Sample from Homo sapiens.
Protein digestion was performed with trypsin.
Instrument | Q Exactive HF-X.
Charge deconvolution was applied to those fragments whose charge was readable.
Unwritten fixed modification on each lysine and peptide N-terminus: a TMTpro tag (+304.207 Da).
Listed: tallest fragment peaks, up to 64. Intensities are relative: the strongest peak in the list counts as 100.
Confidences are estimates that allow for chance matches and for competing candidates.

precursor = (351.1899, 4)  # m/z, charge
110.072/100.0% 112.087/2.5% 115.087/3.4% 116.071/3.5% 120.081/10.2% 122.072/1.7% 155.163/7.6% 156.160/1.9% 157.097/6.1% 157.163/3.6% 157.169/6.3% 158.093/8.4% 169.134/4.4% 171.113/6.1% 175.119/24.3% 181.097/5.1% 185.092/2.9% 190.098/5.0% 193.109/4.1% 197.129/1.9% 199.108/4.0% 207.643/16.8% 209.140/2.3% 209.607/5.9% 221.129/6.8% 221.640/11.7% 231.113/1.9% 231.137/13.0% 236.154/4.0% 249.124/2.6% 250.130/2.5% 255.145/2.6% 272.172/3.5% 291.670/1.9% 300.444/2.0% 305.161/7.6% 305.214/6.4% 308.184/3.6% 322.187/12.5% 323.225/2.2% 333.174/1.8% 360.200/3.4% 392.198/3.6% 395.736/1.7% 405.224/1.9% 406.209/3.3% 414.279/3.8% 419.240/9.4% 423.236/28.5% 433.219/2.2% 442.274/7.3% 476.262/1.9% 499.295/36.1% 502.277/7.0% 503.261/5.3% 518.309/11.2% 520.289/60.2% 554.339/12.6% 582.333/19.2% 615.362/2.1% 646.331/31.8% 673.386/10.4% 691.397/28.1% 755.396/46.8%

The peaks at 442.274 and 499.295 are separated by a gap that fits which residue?
The step is 57.021; glycine (G) has residue mass 57.021 and matches it.

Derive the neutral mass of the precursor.
The value is 1400.730 Da, the product of (m/z − 1.00728) and 4.

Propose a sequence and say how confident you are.
HGM(+15.99)HVPTFR (prob. 0.99)

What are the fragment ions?
110.072 = Imm-H, 112.087 = Imm-R-NH3, 120.081 = Imm-F, 158.093 = y1-NH3+, 169.134 = internal-VP-CO, 171.113 = internal-PT-CO, 175.119 = y1+, 181.097 = internal-PT-H2O, 197.129 = internal-VP, 199.108 = internal-PT, 221.129 = internal-TF-CO, 221.640 = b1++, 231.113 = internal-TF-H2O, 249.124 = internal-TF, 305.161 = y2-NH3+, 305.214 = intact tag, 322.187 = y2+, 392.198 = b4++, 405.224 = y3-H2O+, 406.209 = y3-NH3+, 414.279 = a1+, 423.236 = y3+, 442.274 = b1+, 499.295 = b2+, 502.277 = y4-H2O+, 503.261 = y4-NH3+, 520.289 = y4+, 582.333 = b3-CH4SO+, 646.331 = b3+

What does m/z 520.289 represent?
For m/z 520.289, the assignment is y4+: the last 4 residues (PTFR), charge 1+.